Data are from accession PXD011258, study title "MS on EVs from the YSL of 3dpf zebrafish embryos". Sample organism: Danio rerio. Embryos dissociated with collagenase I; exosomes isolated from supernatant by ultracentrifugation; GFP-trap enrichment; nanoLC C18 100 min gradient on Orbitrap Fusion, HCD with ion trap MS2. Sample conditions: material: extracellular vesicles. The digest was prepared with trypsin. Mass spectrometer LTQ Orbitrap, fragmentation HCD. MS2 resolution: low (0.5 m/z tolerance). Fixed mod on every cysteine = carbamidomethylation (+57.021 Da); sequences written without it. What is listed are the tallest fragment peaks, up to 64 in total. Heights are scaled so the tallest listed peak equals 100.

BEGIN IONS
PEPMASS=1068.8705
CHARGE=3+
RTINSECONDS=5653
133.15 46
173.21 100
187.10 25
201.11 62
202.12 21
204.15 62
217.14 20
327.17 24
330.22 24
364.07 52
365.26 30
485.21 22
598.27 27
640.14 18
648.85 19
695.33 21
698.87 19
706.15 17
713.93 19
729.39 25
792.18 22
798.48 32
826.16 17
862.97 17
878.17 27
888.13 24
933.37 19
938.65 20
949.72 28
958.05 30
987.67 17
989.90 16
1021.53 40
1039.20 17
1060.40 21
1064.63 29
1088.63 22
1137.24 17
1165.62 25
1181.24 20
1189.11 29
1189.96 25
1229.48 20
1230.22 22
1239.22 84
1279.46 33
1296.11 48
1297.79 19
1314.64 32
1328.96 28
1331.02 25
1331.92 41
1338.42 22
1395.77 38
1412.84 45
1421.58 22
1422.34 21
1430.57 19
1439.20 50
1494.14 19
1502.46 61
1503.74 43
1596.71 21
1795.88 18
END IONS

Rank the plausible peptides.
SIESQAIVAEHPFISPSPPTRPDVVSVCAN 99%

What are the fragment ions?
133.15 y1+; 204.15 y2+; 364.07 y3+; 1314.64 y12+; 798.48 y15++; 1795.88 y17+; 1189.11 y22++; 826.16 y23+++; 1331.02 y25++; 1502.46 y28++; 201.11 b2+; 330.22 b3+; 729.39 b7+; 1165.62 b11+; 1421.58 b27++; 187.10 y2-NH3+; 598.27 b6-H2O+; 173.21 a2+; 1229.48 b23++ or y23-H2O++

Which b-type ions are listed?
b2, b3, b7, b11 and b27.

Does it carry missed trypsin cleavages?
It has none.

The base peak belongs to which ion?
The peak at m/z 173.21 is assigned to a2+, which represents the first 2 residues (SI), charge 1+, minus CO.